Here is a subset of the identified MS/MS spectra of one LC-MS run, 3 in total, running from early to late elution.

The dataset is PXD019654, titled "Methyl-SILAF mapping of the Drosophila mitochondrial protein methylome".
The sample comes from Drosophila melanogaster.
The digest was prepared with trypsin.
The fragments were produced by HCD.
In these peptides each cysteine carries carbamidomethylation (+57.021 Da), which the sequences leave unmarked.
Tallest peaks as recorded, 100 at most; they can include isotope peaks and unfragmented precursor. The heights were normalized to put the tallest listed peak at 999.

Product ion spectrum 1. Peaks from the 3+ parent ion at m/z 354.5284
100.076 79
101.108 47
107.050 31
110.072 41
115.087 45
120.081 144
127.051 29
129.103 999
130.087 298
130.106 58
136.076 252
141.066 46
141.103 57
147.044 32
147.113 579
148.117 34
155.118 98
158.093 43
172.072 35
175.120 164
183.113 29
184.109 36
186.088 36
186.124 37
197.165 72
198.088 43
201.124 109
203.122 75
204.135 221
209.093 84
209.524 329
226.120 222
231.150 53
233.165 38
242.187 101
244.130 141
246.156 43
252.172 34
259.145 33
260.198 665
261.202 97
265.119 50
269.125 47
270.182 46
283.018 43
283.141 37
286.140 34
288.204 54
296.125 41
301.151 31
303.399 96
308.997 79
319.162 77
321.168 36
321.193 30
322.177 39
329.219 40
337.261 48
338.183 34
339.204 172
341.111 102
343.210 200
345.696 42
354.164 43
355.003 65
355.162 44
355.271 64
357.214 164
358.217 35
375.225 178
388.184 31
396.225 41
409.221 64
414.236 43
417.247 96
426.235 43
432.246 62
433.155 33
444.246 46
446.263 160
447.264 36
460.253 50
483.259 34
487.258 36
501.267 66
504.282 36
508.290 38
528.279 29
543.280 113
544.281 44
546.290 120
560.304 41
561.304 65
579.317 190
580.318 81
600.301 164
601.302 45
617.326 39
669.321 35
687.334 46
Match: DKLSGNADLK isolated at M+1 (prob. 99%)
Peak labels: 101.108 imm K, 129.103 y1-H2O, 130.087 y1-NH3, 130.106 y1-H2O isotope, 147.113 y1, 148.117 y1 isotope, 226.120 b2-H2O, 242.187 y2-H2O, 244.130 b2, 260.198 y2, 261.202 y2 isotope, 329.219 a3, 339.204 b3-H2O, 357.214 b3, 358.217 b3 isotope, 375.225 y3, 409.221 y8(2+), 426.235 b4-H2O, 444.246 b4, 446.263 y4, 447.264 y4 isotope, 483.259 b5-H2O, 501.267 b5, 543.280 y5-NH3, 544.281 y5-NH3 isotope, 560.304 y5, 561.304 y5 isotope, 600.301 y6-NH3, 601.302 y6-NH3 isotope, 617.326 y6, 669.321 b7-NH3, 687.334 y7-NH3

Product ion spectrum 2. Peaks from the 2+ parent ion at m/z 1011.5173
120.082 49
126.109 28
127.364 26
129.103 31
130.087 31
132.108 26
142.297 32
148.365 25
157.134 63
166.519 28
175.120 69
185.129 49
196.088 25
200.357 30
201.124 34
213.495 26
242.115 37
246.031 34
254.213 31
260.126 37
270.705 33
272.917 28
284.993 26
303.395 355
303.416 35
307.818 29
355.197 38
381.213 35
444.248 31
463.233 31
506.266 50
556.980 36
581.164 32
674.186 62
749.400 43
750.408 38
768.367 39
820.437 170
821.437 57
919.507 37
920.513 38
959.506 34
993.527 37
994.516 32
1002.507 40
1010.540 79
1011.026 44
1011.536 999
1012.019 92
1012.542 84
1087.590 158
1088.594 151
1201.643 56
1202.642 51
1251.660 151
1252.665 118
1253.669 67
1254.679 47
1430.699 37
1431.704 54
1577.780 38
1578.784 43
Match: ALSTAFNDNPAVASRPFDK isolated at M+1 (prob. 98%)
Peak labels: 120.082 imm F, 129.103 y1-H2O, 130.087 y1-NH3, 157.134 a2, 185.129 b2, 242.115 int. STA-H2O, 260.126 int. STA, 355.197 b4-H2O, 444.248 b5, 506.266 y4, 749.400 y6, 750.408 y6 isotope, 820.437 y7, 821.437 y7 isotope, 919.507 y8, 920.513 y8 isotope, 1002.507 p-NH3(2+), 1087.590 y10, 1088.594 y10 isotope, 1201.643 y11, 1202.642 y11 isotope, 1430.699 y13, 1431.704 y13 isotope, 1577.780 y14, 1578.784 y14 isotope

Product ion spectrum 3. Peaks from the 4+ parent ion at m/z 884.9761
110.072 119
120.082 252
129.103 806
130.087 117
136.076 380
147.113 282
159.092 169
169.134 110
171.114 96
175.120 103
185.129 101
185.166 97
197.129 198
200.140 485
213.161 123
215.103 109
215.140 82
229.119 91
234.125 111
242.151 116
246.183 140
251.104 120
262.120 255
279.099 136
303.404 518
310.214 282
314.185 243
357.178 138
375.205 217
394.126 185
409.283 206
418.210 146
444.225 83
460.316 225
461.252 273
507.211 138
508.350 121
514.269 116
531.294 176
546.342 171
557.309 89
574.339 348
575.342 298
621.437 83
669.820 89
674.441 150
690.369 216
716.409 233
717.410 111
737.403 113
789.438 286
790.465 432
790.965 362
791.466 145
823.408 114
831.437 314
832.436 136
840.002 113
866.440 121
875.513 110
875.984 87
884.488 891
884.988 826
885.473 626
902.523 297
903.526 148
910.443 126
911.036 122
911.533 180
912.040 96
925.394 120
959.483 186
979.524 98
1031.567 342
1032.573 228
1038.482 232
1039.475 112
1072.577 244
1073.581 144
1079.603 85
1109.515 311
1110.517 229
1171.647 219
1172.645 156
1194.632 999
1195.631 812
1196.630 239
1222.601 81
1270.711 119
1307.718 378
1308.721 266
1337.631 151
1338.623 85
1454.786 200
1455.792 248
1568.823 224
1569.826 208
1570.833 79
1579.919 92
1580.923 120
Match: VDIDEHSELALDYDVAAVPVLVVLQN[+0.9840]GKEVQR isolated at M+2 (prob. 90%)
Protein: GEO01508p1 (Dmel\CG8993, Q9W022) | Protein positions: 89-120
Peak labels: 110.072 imm H, 136.076 imm Y, 175.120 y1, 215.103 b2, 242.151 int. VAA, 310.214 int. PVL, 357.178 int. LQN[+0.9840], 394.126 int. DYD, 409.283 int. VPVL, 507.211 int. LDYD, 508.350 int. PVLVV, 514.269 y4-NH3, 531.294 y4, 621.437 int. PVLVVL, 716.409 y6, 717.410 y6 isotope, 790.465 y14(2+), 790.965 y14(2+) isotope, 791.466 y14(2+) 2nd isotope, 831.437 y7, 832.436 y7 isotope, 840.002 y15(2+), 875.513 y16(2+), 902.523 y17-NH3(2+), 911.036 y17(2+), 911.533 y17(2+) isotope, 912.040 y17(2+) 2nd isotope, 925.394 b8, 959.483 y8, 1038.482 b9, 1072.577 y9, 1073.581 y9 isotope, 1109.515 b10, 1110.517 b10 isotope, 1171.647 y10, 1172.645 y10 isotope, 1222.601 b11, 1270.711 y11, 1337.631 b12, 1338.623 b12 isotope, 1579.919 y14, 1580.923 y14 isotope